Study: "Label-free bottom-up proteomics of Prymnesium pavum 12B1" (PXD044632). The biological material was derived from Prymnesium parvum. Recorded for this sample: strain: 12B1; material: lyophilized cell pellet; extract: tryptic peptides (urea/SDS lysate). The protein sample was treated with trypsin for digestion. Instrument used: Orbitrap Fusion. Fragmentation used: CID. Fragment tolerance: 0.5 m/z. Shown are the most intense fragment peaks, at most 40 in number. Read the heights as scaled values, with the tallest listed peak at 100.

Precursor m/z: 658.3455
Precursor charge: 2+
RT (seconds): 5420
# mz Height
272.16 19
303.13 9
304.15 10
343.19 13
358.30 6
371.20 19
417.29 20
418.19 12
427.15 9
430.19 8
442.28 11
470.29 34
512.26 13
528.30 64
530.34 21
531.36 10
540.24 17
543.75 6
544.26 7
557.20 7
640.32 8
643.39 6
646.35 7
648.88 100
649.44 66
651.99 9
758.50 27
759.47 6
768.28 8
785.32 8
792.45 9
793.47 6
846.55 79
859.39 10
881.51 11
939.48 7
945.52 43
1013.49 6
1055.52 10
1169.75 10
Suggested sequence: VGDVVWEIDGVK (99%)
Chemical formula: C60H94N14O19
Monoisotopic mass: 1314.6820 Da
Matched intensity: 49%
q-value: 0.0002
Order taken from the database: V1-D3, W6-E7, I8-D9, G10-V11
Fragment assignments:
mz,ion
303.13,y3 +GVK
531.36,y5 +ID
846.55,y7 +WE
945.52,y8 +V
272.16,b3 +VGD
371.20,b4 +V
470.29,b5 +V
785.32,b7 +WE
1013.49,b9 +ID
1169.75,b11 +GV
643.39,y6-NH3
343.19,a4
442.28,a5
648.88,precursor-H2O 2+